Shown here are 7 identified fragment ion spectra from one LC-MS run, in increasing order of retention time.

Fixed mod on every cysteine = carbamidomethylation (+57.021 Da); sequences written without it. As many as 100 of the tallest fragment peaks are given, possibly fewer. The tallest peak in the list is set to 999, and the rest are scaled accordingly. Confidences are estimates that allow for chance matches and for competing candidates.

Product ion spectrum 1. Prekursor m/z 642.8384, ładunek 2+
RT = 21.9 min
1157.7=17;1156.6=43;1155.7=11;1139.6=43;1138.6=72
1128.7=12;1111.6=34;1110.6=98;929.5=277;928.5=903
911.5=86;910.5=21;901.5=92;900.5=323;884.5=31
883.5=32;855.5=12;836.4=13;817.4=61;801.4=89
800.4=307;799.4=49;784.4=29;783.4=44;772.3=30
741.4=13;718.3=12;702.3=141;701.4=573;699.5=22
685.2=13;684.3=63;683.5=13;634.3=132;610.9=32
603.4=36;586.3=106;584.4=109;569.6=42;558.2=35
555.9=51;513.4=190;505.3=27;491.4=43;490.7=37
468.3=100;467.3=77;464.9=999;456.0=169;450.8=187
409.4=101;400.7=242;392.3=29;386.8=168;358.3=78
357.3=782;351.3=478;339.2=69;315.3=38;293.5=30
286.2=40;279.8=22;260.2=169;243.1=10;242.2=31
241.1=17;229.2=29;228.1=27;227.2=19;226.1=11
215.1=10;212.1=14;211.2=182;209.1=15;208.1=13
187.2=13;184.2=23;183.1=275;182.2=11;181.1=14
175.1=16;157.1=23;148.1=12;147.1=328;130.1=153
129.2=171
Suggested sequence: REYHDVQPLK
Assignment confidence: 0.99
Precursor error: +0.0 ppm | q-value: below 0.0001 | From protein: Adenosylhomocysteinase (ahcY, A4ZHR8) | Residues whose order the peaks leave open: R1-E2, Y3-H4
Assignments: a1 or y1-H2O 129.2 | y1 147.1 | y2-H2O 242.2 | y2 260.2 | b2 286.2 | y3-H2O 339.2 | b5 2+ 351.3 | y3 357.3 | y3 iso1 358.3 | b6 2+ 400.7 | b7 2+ 464.9 | y4-H2O 467.3 | y4-NH3 468.3 | b8 2+ 513.4 | y5 584.4 | b4 586.3 | b5-NH3 684.3 | b5-NH3 iso1 685.2 | y6 699.5 | b5 701.4 | b5 iso1 702.3 | b6-NH3 783.4 | b6-NH3 iso1 784.4 | b6 800.4 | b6 iso1 801.4 | a7 900.5 | b7-H2O 910.5 | b7-NH3 911.5 | b7 928.5 | b7 iso1 929.5 | y9-H2O or a9 1110.6 | b9 1138.6 | b9 iso1 1139.6

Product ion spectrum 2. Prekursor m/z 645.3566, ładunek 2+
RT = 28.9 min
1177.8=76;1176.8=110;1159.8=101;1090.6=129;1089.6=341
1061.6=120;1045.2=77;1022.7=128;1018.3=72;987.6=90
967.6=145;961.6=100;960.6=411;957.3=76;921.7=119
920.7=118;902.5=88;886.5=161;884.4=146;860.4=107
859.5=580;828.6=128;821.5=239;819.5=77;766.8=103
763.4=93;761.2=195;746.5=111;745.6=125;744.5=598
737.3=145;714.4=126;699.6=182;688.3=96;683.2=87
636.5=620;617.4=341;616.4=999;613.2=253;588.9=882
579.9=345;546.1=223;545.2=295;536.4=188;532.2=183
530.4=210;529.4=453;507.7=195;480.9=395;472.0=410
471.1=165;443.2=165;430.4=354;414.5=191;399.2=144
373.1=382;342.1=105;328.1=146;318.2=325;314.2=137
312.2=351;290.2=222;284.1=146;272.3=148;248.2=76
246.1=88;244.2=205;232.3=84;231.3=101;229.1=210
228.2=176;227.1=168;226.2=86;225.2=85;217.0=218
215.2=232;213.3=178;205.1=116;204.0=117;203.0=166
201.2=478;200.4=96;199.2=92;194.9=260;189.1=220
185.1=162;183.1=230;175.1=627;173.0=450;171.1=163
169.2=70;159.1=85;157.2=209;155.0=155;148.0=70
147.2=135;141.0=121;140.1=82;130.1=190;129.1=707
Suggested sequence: LSETDKSGLLAR
Assignment confidence: 0.99
Precursor error: -0.0 ppm | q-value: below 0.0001 | From protein: 3-hydroxybutyryl-CoA dehydrogenase (MSMEG_4115, A0QZQ9) | Residues whose order the peaks leave open: G8-L10
Assignments: a2 173.0 | y1 175.1 | b2-H2O 183.1 | b2 201.2 | y2-H2O 228.2 | y2-NH3 229.1 | y2 246.1 | b3-H2O 312.2 | y7 2+ 373.1 | y8 2+ 430.4 | y9 2+ 480.9 | y5 529.4 | y5 iso1 530.4 | y11 2+ 588.9 | y6 616.4 | y6 iso1 617.4 | parent-H2O 2+ 636.5 | y7 744.5 | y7 iso1 745.6 | y8 859.5 | y8 iso1 860.4 | y9 960.6 | y9 iso1 961.6 | y10 1089.6 | y10 iso1 1090.6

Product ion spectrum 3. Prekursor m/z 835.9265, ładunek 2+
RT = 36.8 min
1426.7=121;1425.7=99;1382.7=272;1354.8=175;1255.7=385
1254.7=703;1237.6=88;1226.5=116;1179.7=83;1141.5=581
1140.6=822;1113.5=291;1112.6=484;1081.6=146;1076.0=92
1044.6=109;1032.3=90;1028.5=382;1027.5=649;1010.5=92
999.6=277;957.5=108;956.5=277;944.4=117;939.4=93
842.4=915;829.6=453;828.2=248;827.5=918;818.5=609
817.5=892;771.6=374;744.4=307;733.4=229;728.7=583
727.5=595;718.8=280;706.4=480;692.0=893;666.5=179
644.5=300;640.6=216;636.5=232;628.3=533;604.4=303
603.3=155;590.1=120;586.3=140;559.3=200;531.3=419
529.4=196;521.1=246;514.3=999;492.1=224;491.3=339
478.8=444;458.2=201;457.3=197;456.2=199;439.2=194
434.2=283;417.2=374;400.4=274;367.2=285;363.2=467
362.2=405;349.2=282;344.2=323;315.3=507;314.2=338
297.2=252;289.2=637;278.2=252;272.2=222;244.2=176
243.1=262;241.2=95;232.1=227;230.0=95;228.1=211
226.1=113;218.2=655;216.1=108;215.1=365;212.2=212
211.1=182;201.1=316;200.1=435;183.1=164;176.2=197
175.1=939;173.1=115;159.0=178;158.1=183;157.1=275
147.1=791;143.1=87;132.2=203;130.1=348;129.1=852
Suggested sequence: VDRQEVDNALNQAAK
Assignment confidence: 0.99
Precursor error: +0.1 ppm | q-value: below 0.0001 | From protein: Nucleotide-binding protein MSMEG_1165 (MSMEG_1165, A0QRM0) | Residues whose order the peaks leave open: V1-D2, R3-E5
Assignments: y1-H2O 129.1 | y1 147.1 | b2 215.1 | y2 218.2 | y3-NH3 272.2 | y3 289.2 | y4 417.2 | b8 2+ 478.8 | b9 2+ or y5-NH3 514.3 | y5 531.3 | b5 628.3 | y6 644.5 | b12 2+ 692.0 | b6 or b13 2+ 727.5 | y8 829.6 | b7 842.4 | b8-NH3 939.4 | y9 944.4 | b8 956.5 | b8 iso1 957.5 | a9 999.6 | b9-NH3 1010.5 | b9 1027.5 | b9 iso1 1028.5 | b10 1140.6 | b10 iso1 1141.5 | b11-NH3 1237.6 | b11 1254.7 | b11 iso1 1255.7 | b12 1382.7 | a13 1425.7

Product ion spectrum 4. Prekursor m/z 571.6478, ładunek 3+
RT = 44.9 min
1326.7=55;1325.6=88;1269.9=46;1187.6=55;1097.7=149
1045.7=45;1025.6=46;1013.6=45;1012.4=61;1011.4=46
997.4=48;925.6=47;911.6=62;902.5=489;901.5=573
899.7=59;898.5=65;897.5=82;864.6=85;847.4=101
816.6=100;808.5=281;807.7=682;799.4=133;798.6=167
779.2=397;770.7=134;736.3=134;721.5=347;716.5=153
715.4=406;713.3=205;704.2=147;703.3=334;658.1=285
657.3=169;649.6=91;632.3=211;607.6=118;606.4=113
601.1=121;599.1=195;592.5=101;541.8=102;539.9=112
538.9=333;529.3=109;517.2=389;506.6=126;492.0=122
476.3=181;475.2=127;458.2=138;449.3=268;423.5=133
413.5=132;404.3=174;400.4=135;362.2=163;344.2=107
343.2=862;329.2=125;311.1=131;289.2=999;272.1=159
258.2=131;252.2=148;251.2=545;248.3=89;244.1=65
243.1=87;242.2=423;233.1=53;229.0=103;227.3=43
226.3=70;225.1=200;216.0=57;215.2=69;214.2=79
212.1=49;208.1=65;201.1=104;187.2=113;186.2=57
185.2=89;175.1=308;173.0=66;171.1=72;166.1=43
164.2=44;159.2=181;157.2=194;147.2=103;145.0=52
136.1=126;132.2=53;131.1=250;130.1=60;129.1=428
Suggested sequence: VGDKLRVEIADIDNR
Assignment confidence: 0.99
Precursor error: -0.1 ppm | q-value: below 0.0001 | From protein: Polyribonucleotide nucleotidyltransferase (pnp, A0QVQ5) | Residues whose order the peaks leave open: R6-E8
Assignments: a2 129.1 | y2 2+ 145.0 | b2 or y1-H2O 157.2 | y1 175.1 | b3 272.1 | y2 289.2 | y3 404.3 | b8 2+ 449.3 | y4 517.2 | y14 3+ 538.9 | b11 2+ 599.1 | y10 2+ 601.1 | y5 632.3 | y11 2+ 657.3 | y6 703.3 | y6 iso1 704.2 | y12 2+ 721.5 | y13 2+ 779.2 | y14 2+ 807.7 | y7 816.6 | b8 897.5

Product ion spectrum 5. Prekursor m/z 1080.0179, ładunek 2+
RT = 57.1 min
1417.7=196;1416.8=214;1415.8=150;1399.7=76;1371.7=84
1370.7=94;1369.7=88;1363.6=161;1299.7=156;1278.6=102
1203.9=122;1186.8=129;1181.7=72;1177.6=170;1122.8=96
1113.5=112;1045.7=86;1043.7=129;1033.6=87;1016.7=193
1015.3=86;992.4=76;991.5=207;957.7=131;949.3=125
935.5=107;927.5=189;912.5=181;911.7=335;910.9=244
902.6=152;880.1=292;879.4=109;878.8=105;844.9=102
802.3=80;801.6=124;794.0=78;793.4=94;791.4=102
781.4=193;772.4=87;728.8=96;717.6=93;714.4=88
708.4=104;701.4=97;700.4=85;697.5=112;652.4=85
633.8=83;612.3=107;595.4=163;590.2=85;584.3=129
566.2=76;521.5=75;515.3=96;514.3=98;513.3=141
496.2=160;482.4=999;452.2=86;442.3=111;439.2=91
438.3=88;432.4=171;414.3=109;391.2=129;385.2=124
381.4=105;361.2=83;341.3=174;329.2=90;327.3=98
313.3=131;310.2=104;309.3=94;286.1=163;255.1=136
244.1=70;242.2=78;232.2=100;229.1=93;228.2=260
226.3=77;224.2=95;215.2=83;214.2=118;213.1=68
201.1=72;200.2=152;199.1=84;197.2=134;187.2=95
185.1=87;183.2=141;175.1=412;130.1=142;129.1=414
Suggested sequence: QVVEGVLAGEGEPEQVM(+15.99)TDR
Assignment confidence: 0.99
Precursor error: +0.0 ppm | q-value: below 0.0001 | From protein: Aspartyl/glutamyl-tRNA(Asn/Gln) amidotransferase subunit B (gatB, A0QUX1) | Residues whose order the peaks leave open: Q1-V2, E4-G5, L7-A8, G9-E10, G11-E12, P13-M17, T18-D19
Assignments: y1 175.1 | a2 200.2 | b2 228.2 | b3-H2O 309.3 | b3-NH3 310.2 | b3 327.3 | y3 391.2 | b4-H2O 438.3 | b4-NH3 439.2 | b5-NH3 496.2 | b5 513.3 | a6 584.3 | b6-NH3 595.4 | b6 612.3 | a7 697.5 | b7-NH3 708.4 | y8 991.5 | y8 iso1 992.4 | y10 1177.6 | y12 1363.6

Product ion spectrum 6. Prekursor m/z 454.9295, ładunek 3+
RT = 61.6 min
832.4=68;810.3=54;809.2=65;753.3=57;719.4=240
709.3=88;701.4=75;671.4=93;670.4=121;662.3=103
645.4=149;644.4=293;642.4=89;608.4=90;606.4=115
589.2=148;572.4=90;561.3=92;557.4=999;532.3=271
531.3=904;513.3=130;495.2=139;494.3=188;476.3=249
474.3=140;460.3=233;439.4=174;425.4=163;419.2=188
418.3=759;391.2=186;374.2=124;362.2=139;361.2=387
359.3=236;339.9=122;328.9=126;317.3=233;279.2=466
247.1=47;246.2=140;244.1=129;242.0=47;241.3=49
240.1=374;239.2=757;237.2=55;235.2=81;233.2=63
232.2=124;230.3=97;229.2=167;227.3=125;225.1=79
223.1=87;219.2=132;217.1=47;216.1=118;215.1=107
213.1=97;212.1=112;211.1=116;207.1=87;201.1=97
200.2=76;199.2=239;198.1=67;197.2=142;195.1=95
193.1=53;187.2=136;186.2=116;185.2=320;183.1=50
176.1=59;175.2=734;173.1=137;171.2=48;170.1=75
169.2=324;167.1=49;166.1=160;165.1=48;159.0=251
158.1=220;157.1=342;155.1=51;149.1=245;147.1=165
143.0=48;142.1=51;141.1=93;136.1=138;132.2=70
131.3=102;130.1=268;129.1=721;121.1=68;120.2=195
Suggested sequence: SKFDQLLLTAAR
Assignment confidence: 0.99
Precursor error: -0.0 ppm | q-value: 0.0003 | Residues whose order the peaks leave open: S1-K2, F3-Q5
Assignments: Imm-F 120.2 | y1-H2O 157.1 | y1 175.2 | b2 216.1 | y2-NH3 229.2 | y2 246.2 | y3 317.3 | y4 418.3 | y4 iso1 419.2 | b4-H2O 460.3 | y5-H2O 513.3 | y5 531.3 | y5 iso1 532.3 | b5 606.4 | y6 644.4 | y6 iso1 645.4 | b6-H2O 701.4 | b6 719.4 | b7 832.4

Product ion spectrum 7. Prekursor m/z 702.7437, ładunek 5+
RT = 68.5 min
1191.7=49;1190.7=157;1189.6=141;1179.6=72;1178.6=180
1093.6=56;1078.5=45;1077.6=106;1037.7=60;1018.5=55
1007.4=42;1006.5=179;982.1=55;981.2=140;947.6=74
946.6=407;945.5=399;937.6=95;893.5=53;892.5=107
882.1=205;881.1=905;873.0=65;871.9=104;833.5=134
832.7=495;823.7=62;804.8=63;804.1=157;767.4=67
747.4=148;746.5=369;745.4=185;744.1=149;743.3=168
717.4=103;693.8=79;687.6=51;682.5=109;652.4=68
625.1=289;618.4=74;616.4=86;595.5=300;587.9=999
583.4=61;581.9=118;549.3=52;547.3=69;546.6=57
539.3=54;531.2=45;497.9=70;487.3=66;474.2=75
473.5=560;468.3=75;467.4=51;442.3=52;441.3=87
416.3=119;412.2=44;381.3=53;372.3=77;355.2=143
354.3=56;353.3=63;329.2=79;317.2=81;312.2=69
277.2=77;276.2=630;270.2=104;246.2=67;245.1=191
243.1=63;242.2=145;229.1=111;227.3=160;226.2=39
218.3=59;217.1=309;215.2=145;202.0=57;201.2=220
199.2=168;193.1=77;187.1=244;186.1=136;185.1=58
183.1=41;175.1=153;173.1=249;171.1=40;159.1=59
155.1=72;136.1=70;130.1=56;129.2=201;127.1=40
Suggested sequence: GKPSPEQLDLSNGLLSLPGDGADAYRDGHGTDTR
Assignment confidence: 0.99
Precursor error: +0.1 ppm | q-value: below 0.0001 | From protein: Putative aminotransferase MSMEG_6286/MSMEI_6121 (MSMEG_6286, A0R5R7) | Residues whose order the peaks leave open: G1-K2, P3-P5, E6-L15, G21-A22, D23-D27, G28-H29, G30-D32
Assignments: Imm-Y 136.1 | y1 175.1 | b2 186.1 | y2 276.2 | b4-NH3 353.3 | b5 467.4 | y4-H2O 474.2 | y5 549.3 | y17 3+ 587.9 | y11 2+ or b12-H2O 2+ 625.1 | y12 2+ 682.5 | y7 743.3 | y14 2+ 746.5 | y15 2+ 804.1 | y16 2+ 832.7 | y17-H2O 2+ 871.9 | y17 2+ 881.1 | y18 2+ 937.6 | y19 2+ 981.2

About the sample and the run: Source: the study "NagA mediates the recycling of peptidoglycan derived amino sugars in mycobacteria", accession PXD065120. Source species: Mycolicibacterium smegmatis. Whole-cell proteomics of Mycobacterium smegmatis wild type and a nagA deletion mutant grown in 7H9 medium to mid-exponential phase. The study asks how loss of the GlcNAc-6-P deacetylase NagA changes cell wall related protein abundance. Experimental condition: material: whole cells; medium: Middlebrook 7H9; time: mid-exponential phase (OD600 0.8); genotype: wild type. The protein sample was treated with trypsin for digestion. Source instrument: Orbitrap Fusion. MS2 resolution: low (0.5 m/z tolerance).